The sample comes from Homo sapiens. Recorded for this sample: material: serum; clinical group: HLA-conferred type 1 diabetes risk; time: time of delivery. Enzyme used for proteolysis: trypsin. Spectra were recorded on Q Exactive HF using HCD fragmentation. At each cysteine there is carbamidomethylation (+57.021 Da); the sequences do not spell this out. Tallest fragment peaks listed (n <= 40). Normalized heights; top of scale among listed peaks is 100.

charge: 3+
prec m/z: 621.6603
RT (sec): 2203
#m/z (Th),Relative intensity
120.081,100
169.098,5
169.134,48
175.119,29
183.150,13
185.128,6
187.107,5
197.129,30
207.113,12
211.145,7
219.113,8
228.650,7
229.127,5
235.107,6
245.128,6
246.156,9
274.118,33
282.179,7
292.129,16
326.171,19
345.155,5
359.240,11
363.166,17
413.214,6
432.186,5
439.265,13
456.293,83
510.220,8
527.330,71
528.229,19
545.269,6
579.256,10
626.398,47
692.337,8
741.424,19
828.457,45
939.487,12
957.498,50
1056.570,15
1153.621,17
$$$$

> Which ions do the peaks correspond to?
m/z 175.12: y1 +R
m/z 246.16: y2 +A
m/z 359.24: y3 +I
m/z 456.29: y4 +P
m/z 228.65: y4++
m/z 527.33: y5 +A
m/z 626.40: y6 +V
m/z 741.42: y7 +D
m/z 828.46: y8 +S
m/z 957.50: y9 +E
m/z 1056.57: y10 +V
m/z 1153.62: y11 +P
m/z 292.13: b3 +GSF
m/z 363.17: b4 +A
m/z 229.13: y2-NH3
m/z 439.27: y4-NH3
m/z 939.49: y9-H2O
m/z 274.12: b3-H2O
m/z 345.16: b4-H2O
m/z 545.27: b6-H2O
m/z 692.34: b7-H2O
m/z 169.10: internal-AP
m/z 169.13: internal-PV-CO
m/z 183.15: internal-PI-CO
m/z 185.13: internal-AL
m/z 197.13: internal-PV
m/z 207.11: internal-SF-CO
m/z 211.15: internal-PI
m/z 219.11: internal-FA
m/z 235.11: internal-SF
m/z 245.13: internal-FP
m/z 282.18: internal-API
m/z 326.17: internal-PVE
m/z 528.23: internal-PVESD
m/z 120.08: imm. F

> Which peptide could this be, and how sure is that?
1. GSFALSFPVESDVAPIAR (99%)

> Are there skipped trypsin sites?
No missed sites.

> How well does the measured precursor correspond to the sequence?
By calculation the m/z is 621.6597, which means an error of +0.9 ppm.

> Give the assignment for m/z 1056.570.
The m/z 1056.570 peak is y10, meaning the last 10 residues (VESDVAPIAR), charge 1+.